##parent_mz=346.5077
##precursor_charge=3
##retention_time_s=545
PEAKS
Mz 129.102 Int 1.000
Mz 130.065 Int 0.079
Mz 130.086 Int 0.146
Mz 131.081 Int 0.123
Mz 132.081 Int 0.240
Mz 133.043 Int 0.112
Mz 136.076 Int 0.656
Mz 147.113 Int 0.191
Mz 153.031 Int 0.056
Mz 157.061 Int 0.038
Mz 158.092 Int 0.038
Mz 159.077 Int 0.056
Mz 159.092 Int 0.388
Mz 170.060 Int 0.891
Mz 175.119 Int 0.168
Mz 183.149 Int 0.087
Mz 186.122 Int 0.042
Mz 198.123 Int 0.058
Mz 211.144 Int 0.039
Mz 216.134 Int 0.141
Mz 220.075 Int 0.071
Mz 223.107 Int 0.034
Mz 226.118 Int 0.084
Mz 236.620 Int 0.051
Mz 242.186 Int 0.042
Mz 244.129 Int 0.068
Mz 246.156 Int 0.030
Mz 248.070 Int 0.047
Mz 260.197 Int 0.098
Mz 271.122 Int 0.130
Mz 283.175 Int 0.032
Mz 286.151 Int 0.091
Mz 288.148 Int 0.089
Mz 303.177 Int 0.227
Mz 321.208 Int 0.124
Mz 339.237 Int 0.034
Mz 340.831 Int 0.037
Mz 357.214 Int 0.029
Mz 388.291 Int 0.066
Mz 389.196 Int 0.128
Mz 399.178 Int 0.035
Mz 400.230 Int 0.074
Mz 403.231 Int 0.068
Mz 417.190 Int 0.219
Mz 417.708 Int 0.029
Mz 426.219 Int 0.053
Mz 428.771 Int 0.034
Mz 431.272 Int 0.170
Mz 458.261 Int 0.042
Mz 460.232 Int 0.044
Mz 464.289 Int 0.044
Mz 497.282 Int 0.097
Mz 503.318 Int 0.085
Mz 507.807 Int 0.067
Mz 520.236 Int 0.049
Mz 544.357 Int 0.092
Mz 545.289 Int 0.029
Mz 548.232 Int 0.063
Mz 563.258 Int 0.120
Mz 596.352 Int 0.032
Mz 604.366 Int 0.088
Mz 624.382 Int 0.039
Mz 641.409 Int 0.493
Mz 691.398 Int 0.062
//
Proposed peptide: WC(+57.02)STDKIK
Est. probability: 99%
Modified residues: carbamidomethylation on C2
Theoretical neutral mass: 1036.5012 Da
Precursor error: +0.1 ppm
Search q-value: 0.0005
Source protein: LY6/PLAUR domain containing 9 (Lypd9, Q8C5Z9)
Protein positions: 64-71
Organism: Mus musculus
Measured neutral mass: 1036.501 Da
Order taken from the database: none
Matched peaks: y1-18 = 129.102 | y1-17 = 130.086 | immonium C(cam) = 133.043 | y1 = 147.113 | immonium W = 159.092 | y2-18 = 242.186 | y2 = 260.197 | parent-17(3+) = 340.831 | y3 = 388.291 | y7-17(2+) = 417.708 | y7(2+) = 426.219 | y4 = 503.318 | y5 = 604.366 | y6 = 691.398

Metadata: Origin (species): Mus musculus. Sample conditions: material: testis lysate; treatment: immunoprecipitation with anti-SMG7. Protease used: trypsin. Acquisition details: instrument LTQ Orbitrap Elite, fragmentation HCD.